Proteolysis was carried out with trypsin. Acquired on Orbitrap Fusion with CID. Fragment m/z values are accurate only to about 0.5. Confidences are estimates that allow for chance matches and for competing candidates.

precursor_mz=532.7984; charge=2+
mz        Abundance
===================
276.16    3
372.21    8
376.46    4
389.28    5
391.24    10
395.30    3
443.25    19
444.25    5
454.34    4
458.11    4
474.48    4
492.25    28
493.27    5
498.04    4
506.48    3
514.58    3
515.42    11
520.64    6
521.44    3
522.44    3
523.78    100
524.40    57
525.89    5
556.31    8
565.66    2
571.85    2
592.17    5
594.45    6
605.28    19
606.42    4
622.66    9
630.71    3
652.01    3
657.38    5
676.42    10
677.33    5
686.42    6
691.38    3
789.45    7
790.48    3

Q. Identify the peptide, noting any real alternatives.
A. QFLALTSER
Posterior probability: 0.99

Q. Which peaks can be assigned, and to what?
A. b_2 276.16, b_3-NH3 372.21, b_3 389.28, y_3 391.24, y_7^2+ 395.30, b_4-NH3 443.25, b_4-NH3 isotope 444.25, y_4 492.25, y_4 isotope 493.27, prec-H2O^2+ 523.78, b_5-NH3 556.31, y_5 605.28, y_5 isotope 606.42, b_6-NH3 657.38, y_6 676.42, y_6 isotope 677.33, y_7 789.45, y_7 isotope 790.48